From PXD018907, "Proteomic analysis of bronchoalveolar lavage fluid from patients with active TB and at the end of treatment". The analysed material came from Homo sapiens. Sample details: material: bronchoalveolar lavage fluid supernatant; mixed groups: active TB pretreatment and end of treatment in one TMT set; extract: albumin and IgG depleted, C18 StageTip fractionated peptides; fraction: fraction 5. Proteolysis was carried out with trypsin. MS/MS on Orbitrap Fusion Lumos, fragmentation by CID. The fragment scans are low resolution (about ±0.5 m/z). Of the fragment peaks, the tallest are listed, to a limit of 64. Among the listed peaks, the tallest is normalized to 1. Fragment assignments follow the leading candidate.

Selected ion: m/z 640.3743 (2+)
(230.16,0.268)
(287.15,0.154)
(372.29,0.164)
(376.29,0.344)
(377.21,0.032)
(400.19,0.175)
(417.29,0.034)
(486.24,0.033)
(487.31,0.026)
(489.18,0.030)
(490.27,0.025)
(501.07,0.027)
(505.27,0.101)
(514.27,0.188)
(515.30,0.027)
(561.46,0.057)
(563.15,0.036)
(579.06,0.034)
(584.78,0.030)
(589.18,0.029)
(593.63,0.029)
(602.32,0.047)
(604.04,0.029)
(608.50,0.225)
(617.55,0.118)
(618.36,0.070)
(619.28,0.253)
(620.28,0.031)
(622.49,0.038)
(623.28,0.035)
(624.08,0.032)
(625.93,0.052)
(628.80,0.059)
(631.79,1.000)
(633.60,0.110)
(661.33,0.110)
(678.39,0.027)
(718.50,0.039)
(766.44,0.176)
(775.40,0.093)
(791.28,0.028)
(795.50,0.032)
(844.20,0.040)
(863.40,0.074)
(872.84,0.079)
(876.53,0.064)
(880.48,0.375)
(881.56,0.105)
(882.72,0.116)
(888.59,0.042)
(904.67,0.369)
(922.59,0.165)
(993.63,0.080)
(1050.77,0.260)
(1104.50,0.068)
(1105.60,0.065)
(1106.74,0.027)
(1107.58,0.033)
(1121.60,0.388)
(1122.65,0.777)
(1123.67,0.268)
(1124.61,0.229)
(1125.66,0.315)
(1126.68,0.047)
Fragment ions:
ion	m/z
b1	287.15
a2	372.29
y1	376.29
y1 isotope	377.21
b2	400.19
a3	486.24
y2	505.27
b3	514.27
b3 isotope	515.30
y3-NH3	602.32
y3	619.28
y3 isotope	620.28
p-H2O 2+	631.79
b4	661.33
y4	766.44
b5	775.40
y5-NH3	863.40
y5	880.48
y5 isotope	881.56
y6	993.63
Plausible peptides:
- (tmt)-GINFNEK(tmt) (confidence 99%)
PTMs: a TMT 6/10/11-plex tag on the N-terminus and a TMT 6/10/11-plex tag on K7
Chemical formula: C52[13C]8H96N12[15N]2O16
Calculated mass: 1278.7338 Da
Error: +0.2 ppm
Intensity explained: 42%
Bonds covered: 6 of 6
Protein match: CD63 antigen (CD63, P08962)
Observed mass: 1278.734 Da
Cleavage: one end was not made by the enzyme
Order not shown by the fragments: none